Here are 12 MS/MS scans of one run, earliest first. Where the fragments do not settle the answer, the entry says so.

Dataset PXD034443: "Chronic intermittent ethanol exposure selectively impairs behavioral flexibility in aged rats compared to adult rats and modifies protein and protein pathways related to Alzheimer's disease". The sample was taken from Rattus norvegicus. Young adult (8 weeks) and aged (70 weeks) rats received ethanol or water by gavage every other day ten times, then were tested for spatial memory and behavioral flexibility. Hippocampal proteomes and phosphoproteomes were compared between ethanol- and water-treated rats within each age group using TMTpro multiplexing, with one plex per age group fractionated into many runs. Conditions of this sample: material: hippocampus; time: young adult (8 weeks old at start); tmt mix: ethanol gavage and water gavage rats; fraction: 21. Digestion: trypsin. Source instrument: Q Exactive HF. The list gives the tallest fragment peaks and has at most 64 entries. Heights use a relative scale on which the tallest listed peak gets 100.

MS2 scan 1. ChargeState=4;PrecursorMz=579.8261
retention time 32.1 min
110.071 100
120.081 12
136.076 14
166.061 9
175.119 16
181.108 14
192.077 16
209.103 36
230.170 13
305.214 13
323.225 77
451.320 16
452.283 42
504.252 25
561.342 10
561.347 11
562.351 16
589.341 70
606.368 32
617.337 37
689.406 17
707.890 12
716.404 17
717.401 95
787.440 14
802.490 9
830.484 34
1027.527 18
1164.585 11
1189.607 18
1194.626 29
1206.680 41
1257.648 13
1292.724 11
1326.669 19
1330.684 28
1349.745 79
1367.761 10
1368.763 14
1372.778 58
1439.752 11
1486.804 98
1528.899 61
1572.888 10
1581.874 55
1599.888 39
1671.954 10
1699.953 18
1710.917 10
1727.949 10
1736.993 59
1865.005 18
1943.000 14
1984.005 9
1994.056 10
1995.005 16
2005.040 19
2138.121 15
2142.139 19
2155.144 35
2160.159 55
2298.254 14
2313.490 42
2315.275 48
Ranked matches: unidentified

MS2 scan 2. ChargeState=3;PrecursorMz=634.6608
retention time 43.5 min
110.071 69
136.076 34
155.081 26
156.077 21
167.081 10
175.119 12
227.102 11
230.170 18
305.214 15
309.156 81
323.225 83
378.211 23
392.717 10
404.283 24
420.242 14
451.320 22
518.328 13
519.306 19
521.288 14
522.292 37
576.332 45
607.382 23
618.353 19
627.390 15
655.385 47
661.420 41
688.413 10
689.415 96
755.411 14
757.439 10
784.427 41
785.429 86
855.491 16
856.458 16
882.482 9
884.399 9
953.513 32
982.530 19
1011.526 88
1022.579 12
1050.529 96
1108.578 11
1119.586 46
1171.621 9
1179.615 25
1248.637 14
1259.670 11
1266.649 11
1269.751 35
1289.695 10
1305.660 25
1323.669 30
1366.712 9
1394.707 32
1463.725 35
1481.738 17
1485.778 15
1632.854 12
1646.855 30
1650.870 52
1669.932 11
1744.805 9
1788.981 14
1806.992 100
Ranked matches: no peptide assigned

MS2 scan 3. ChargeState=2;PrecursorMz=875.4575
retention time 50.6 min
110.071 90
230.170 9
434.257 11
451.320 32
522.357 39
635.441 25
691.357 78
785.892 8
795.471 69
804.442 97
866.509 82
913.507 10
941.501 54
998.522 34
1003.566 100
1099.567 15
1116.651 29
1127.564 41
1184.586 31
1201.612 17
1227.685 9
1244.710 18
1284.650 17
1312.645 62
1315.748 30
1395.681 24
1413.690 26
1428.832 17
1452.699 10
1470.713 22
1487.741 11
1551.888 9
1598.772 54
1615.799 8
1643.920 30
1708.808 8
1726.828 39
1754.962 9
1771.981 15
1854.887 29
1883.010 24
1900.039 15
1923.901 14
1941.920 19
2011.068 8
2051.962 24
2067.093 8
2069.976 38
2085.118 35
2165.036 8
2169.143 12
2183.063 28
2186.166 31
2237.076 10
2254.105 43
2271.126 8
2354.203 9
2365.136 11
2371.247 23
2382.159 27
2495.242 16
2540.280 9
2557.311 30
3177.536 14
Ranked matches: no reliable match

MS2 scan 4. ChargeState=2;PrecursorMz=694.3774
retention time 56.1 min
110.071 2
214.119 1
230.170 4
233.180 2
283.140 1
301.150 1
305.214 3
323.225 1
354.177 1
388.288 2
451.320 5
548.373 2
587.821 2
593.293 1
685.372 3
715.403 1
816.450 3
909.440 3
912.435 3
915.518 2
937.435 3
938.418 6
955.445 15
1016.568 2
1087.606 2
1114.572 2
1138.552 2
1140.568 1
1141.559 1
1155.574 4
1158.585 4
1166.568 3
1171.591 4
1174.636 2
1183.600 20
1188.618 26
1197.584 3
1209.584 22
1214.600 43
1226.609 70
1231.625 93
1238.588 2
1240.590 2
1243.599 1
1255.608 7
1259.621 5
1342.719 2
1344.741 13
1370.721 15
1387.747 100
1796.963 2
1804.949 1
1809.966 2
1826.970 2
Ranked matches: unassigned

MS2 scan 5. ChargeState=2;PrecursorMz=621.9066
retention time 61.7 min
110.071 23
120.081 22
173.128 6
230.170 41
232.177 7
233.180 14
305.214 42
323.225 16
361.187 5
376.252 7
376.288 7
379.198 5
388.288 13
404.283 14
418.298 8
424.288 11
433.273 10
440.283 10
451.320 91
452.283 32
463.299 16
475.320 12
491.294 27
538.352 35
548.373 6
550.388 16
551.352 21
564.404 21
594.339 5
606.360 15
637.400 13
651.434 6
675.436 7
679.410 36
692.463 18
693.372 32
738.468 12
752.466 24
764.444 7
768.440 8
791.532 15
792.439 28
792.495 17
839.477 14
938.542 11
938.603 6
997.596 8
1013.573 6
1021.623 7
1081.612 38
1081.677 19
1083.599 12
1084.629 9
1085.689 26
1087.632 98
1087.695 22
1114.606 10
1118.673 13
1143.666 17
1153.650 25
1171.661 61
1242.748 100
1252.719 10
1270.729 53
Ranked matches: no reliable match

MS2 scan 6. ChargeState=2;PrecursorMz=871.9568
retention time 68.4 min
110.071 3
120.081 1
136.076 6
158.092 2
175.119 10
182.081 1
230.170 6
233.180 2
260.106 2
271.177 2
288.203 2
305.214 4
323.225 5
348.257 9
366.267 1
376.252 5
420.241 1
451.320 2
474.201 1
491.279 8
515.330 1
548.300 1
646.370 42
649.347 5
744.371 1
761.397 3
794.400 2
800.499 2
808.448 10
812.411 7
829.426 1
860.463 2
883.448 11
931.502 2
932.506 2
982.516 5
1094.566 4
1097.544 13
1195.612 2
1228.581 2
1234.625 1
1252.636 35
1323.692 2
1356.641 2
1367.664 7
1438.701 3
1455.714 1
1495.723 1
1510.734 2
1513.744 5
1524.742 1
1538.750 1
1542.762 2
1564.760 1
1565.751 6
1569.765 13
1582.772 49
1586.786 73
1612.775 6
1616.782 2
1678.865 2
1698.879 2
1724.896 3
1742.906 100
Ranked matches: {"(+304.21)-GEYISQDMVQIR": "50%", "(+304.21)-GYEISQDMVQIR": "25%"}
The peaks leave doubt about the order of one residue pair.
Ions assigned, assuming the first: [(175.119, "y(1)"), (288.203, "y(2)"), (515.330, "y(4)"), (646.370, "y(5)"), (761.397, "y(6)"), (1252.636, "y(10)"), (491.279, "b(2)"), (982.516, "b(6)"), (1097.544, "b(7)"), (1228.581, "b(8)"), (1455.714, "b(10)"), (158.092, "y(1)-NH3"), (271.177, "y(2)-NH3"), (744.371, "y(6)-NH3"), (1234.625, "y(10)-H2O"), (1742.906, "prec"), (474.201, "int. QDMV"), (136.076, "imm(Y)"), (305.214, "intact tag")]

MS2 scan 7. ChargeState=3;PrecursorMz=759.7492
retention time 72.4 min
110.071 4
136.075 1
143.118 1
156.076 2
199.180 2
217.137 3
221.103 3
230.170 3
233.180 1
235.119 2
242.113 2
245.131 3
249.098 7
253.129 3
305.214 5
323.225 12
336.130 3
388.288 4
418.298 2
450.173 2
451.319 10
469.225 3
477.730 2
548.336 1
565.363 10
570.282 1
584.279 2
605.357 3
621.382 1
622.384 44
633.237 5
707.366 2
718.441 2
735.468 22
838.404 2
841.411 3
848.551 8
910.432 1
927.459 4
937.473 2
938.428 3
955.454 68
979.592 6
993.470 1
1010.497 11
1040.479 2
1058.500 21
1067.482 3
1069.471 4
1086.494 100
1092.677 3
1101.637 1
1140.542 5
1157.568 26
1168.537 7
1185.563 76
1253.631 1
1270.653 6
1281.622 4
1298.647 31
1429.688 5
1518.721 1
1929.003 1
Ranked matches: no peptide assigned

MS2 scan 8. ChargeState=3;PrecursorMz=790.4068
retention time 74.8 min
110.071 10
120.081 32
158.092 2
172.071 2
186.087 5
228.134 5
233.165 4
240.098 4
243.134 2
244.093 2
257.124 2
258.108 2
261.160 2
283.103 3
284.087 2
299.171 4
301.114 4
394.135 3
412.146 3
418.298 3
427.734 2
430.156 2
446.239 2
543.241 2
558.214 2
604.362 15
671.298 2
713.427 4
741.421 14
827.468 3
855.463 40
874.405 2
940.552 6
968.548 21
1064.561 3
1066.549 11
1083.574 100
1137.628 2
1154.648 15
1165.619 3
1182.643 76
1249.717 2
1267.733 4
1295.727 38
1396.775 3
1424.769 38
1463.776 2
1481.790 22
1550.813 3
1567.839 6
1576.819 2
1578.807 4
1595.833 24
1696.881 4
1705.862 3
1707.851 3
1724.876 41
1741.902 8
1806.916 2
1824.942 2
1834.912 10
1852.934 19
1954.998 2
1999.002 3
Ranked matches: not identified

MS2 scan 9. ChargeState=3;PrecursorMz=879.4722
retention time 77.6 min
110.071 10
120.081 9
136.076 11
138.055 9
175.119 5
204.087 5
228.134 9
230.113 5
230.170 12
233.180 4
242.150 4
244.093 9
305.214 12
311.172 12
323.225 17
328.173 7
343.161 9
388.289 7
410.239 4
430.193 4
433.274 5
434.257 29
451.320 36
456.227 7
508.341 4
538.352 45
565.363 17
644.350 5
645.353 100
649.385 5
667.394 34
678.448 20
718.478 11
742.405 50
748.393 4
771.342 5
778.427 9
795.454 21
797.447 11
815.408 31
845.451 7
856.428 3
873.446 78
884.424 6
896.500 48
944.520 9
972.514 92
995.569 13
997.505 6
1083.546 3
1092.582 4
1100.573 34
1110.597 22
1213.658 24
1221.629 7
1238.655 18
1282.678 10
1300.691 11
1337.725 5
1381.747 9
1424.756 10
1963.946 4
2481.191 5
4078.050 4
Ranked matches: unassigned

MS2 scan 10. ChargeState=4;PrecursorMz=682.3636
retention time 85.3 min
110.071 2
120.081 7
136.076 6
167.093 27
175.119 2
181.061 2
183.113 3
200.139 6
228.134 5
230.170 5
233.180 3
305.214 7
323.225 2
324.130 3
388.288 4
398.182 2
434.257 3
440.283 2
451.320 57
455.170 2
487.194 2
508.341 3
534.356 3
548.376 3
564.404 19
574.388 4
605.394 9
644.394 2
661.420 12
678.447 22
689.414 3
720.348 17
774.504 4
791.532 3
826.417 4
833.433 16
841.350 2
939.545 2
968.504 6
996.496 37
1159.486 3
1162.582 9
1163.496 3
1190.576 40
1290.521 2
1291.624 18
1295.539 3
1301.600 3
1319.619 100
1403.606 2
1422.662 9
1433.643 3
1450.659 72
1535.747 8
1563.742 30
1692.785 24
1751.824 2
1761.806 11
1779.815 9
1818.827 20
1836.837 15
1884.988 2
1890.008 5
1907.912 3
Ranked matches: none found

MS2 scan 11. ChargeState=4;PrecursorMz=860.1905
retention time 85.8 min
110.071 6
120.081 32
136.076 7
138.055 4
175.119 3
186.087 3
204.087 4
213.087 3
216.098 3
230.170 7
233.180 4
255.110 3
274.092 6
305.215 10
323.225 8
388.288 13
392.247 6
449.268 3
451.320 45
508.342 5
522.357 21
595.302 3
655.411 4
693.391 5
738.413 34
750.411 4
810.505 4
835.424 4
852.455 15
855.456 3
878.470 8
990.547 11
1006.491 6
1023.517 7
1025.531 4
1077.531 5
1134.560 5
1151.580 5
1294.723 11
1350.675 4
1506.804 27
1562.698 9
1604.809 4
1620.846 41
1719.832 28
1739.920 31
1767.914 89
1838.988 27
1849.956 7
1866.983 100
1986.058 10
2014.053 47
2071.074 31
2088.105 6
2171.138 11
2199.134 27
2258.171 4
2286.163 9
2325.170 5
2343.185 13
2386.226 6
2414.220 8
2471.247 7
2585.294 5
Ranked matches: unknown

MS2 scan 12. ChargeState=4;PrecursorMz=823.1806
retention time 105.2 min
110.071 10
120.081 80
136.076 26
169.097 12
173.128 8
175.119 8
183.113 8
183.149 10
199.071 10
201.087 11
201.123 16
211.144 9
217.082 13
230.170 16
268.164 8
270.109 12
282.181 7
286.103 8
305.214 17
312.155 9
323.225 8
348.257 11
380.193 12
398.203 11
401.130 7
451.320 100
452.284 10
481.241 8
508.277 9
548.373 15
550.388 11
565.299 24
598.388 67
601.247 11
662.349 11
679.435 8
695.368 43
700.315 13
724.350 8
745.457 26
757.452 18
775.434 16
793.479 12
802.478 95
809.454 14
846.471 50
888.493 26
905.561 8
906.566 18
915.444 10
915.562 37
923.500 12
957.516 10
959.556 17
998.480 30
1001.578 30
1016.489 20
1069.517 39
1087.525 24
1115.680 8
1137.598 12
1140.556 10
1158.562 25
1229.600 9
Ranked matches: unassigned